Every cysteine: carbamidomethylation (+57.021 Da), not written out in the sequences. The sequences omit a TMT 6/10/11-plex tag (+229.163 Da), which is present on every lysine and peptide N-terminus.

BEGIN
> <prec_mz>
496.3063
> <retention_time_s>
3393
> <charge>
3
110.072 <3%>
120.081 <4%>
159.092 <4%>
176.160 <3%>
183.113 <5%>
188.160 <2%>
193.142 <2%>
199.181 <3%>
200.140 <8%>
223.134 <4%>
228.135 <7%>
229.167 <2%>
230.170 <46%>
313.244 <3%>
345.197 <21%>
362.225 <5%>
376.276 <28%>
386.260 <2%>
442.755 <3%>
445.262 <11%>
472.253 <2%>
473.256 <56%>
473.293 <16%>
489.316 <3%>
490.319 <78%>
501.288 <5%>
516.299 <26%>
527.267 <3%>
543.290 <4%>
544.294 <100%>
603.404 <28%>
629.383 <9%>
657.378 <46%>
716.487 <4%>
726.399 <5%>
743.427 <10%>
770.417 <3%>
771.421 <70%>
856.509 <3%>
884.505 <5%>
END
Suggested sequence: DQALNLLNK (99%)
Modifications: only the fixed ones
Molecular formula: C60[13C]8H117N15[15N]2O19
Calculated monoisotopic mass: 1485.8921 Da
Precursor error: +3.4 ppm
Explained intensity: 90%
Bonds covered: 8 of 8
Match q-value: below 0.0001
Protein: Protein unc-45 homolog B (Unc45b, Q8CGY6)
Position in protein: 297-305
Neutral mass: 1485.897 Da
Stretches of unproven order: none
Peak identities:
* 544.294 = b3
* 490.319 = y2
* 771.421 = b5
* 473.256 = b2
* 657.378 = b4
* 230.170 = intact tag
* 603.404 = y3
* 376.276 = y1
* 516.299 = a3
* 345.197 = b1
* 473.293 = y2-NH3
* 445.262 = a2
* 743.427 = a5
* 629.383 = a4
* 200.140 = LN-CO internal
* 228.135 = LN internal
* 884.505 = b6
* 716.487 = y4
* 856.509 = a6
* 527.267 = b3-NH3

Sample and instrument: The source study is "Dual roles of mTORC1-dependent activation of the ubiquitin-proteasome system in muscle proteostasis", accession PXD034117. Sampled organism(s): Mus musculus. Protease for the digest: trypsin. Analysis was carried out on Q Exactive HF.